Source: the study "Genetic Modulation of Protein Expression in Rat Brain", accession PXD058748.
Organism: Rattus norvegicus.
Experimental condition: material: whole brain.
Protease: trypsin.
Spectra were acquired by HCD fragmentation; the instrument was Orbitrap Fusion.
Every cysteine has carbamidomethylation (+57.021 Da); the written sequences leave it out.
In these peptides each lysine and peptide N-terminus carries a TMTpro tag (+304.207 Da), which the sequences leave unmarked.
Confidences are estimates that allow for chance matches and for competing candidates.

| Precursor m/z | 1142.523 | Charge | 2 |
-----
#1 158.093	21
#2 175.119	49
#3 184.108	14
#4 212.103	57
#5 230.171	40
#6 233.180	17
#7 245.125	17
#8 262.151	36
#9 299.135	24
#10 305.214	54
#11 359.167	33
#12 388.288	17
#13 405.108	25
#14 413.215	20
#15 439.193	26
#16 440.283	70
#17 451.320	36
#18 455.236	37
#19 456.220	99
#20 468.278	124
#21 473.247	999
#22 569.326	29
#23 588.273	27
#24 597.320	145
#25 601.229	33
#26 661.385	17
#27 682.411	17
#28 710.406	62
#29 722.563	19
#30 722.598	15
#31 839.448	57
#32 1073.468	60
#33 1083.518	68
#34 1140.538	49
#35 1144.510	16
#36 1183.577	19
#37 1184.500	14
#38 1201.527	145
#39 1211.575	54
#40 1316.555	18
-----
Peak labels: 175.119: y1, 262.151: y2, 473.247: y4, 588.273: y5, 1073.468: y9, 1144.510: y10, 1201.527: y11, 1316.555: y12, 468.278: b1, 597.320: b2, 710.406: b3, 839.448: b4, 1083.518: b6, 1140.538: b7, 1211.575: b8, 158.093: y1-NH3, 245.125: y2-NH3, 359.167: y3-NH3, 455.236: y4-H2O, 456.220: y4-NH3, 1184.500: y11-NH3, 440.283: a1, 569.326: a2, 682.411: a3, 1183.577: a8, 184.108: internal PN-CO, 212.103: internal PN, 299.135: internal PNS, 405.108: internal CED, 601.229: internal PVCED, 305.214: intact tag
Best hit: YELEEDGAPVCEDPNSR (0.99)
PTMs: only the fixed ones; Calculated mass: 2283.0286 Da; Intensity explained: 92%; Bonds covered: 12 of 16; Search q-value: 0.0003; Protein: Nardilysin (Nrdc, P47245); Protein positions: 1104-1120; Organism: Rattus norvegicus; Measured neutral mass: 2283.031 Da